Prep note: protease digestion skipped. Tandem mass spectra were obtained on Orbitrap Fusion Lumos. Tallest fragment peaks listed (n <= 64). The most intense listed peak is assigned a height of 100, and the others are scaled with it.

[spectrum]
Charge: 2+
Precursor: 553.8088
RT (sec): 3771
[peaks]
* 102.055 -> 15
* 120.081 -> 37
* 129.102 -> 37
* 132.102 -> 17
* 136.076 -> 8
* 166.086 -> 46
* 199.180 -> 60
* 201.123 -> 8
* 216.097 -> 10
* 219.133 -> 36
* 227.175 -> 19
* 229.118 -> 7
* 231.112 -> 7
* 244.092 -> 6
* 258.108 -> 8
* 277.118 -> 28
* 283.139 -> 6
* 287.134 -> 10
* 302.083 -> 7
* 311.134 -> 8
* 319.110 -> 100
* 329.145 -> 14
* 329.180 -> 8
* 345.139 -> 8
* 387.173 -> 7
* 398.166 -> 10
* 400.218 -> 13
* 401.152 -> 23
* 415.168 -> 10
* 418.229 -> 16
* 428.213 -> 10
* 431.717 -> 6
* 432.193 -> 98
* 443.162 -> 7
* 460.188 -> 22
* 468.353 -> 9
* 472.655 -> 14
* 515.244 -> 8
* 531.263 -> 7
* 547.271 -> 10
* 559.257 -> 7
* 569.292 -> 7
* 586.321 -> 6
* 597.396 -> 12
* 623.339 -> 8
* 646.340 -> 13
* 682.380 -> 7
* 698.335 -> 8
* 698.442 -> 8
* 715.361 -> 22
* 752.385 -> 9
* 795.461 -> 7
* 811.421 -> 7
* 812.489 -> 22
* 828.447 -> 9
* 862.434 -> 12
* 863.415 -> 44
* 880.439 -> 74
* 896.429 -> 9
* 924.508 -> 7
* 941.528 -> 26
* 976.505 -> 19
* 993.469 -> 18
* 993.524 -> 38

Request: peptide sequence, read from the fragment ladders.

Taking the precursor at m/z 553.8088 with its charge of 2+, we get a neutral mass of 1105.603 Da.

y ions: C-terminus first, starting mass water plus a proton (19.018):
y1 166.086: +147.068 = F
y? 880.439: +714.353 = a gap, left open
y? 993.524: +113.085 = L/I
Beyond the last y ion, up to the whole peptide (MH+): 113.09 = L/I

Start at 1.007 (a proton) and follow the b series from the N-terminus:
b2 227.175: +226.168 = tentatively L/I + L/I
b4 468.353: +241.178 = tentatively K + L/I, order unknown
b5 597.396: +129.043 = E
b6 698.442: +101.046 = T
b7 812.489: +114.047 = N
b8 941.528: +129.039 = E
MH+ less water exceeds the last b ion by 147.07, corresponding to F

These steps get as far as LL[gap 241.178]ETNEF, leaving the gaps open. Leu and Ile weigh the same, so both are written L.

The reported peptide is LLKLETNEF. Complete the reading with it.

The gap of 241.178 is KL, calculated 241.179.
Calculated mass 1105.602 Da; observed 1105.603 Da.

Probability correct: 0.99
Peak annotations: immonium E 102.055, immonium F 120.081, y1 166.086, a2 199.180, int TN 216.097, b2 227.175, int NE 244.092, y2-18 277.118, int ETN 345.139, y7-18^2+ 431.717, b4 468.353, b5 597.396, b6 698.442, b7-17 795.461, b7 812.489, y7-18 862.434, y7-17 863.415, y7 880.439, b8-17 924.508, b8 941.528, y8-17 976.505, y8 993.524